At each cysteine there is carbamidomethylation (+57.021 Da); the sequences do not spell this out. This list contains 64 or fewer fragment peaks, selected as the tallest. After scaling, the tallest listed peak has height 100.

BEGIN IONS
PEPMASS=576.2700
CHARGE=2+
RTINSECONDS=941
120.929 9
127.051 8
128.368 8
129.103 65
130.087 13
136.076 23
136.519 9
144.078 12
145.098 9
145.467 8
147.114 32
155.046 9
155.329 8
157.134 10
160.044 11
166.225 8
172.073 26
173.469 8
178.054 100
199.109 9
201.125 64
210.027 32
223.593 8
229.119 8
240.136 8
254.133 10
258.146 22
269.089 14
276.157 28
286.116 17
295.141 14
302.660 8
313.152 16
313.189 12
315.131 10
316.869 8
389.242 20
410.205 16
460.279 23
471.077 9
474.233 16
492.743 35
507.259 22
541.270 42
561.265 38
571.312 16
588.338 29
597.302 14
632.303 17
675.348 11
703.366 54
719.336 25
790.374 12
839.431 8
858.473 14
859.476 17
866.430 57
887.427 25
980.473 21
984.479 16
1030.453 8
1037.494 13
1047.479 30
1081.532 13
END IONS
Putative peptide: NGNYDQALEK (confidence 0.99)
Modified residues: none; Molecular formula: C48H74N14O19; Monoisotopic mass: 1150.5255 Da; Mass error: -0.0 ppm; Share of listed intensity explained: 40%; Bond coverage: 9 of 9; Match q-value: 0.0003
What each peak is: 129.103 y1-H2O | 866.430 y7 | 703.366 y6 | 147.114 y1 | 588.338 y5 | 276.157 y2 | 172.073 b2 | 460.279 y4 | 136.076 Y immonium | 258.146 y2-H2O | 980.473 y8 | 389.242 y3 | 286.116 b3 | 571.312 y5-NH3 | 269.089 b3-NH3 | 130.087 y1-NH3 | 1037.494 y9 | 144.078 a2 | 313.189 int(QAL) | 315.131 int(DQA) | 155.046 b2-NH3

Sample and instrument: The sample derives from Candidatus Kuenenia stuttgartensis. Conditions of this sample: run type: fraction series; strain: CSTR1; material: cell extract; extract: size exclusion fraction F3 (0.5 mL); fraction: F3. The peptides result from digestion with trypsin. The instrument was Orbitrap Fusion, and the fragmentation method was HCD.